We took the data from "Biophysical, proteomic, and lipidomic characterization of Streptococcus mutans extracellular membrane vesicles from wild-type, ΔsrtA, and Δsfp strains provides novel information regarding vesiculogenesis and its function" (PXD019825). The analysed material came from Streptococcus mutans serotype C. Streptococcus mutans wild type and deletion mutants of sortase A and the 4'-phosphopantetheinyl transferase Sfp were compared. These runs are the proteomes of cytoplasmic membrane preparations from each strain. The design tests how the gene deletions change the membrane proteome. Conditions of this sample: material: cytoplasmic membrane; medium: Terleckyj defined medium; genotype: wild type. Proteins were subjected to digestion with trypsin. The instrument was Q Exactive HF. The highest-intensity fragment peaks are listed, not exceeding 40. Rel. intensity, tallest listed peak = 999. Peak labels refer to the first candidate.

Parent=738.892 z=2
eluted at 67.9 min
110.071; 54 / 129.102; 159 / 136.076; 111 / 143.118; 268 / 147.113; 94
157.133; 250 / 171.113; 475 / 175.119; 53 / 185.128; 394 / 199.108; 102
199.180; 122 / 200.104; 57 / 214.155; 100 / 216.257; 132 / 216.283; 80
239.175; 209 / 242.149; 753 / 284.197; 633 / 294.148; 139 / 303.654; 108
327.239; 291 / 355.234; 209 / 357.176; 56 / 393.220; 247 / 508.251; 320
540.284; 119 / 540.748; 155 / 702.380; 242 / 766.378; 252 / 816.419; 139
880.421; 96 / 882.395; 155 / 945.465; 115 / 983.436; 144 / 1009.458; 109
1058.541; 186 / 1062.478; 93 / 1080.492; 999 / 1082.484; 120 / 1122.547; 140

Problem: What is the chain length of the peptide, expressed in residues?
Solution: Number of residues: 13.

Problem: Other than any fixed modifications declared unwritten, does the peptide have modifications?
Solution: Yes, this peptide has oxidation on M12.

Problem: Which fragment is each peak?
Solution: y1-H2O = 129.102, y1 = 147.113, a2 = 157.133, b2 = 185.128, a3 = 214.155, b3 = 242.149, int(GII) = 284.197, y2 = 294.148, a4 = 327.239, b4 = 355.234, int(IEN) = 357.176, y3 = 393.220, y4 = 540.284, y6-CH4SO = 702.380, y6 = 766.378, y7-CH4SO = 816.419, y7 = 880.421, y8-CH4SO = 945.465, y8 = 1009.458, y9 = 1122.547

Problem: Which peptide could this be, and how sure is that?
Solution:
  IAGIIENPEFVM(+15.99)K, probability 99%

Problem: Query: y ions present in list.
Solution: y1, y2, y3, y4, y6, y7, y8 and y9.

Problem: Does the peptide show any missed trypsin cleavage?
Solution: The peptide contains none.

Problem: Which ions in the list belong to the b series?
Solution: b2, b3 and b4.

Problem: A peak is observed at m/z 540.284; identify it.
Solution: The peak at m/z 540.284 belongs to y4, i.e. the last 4 residues (FVMK), charge 1+.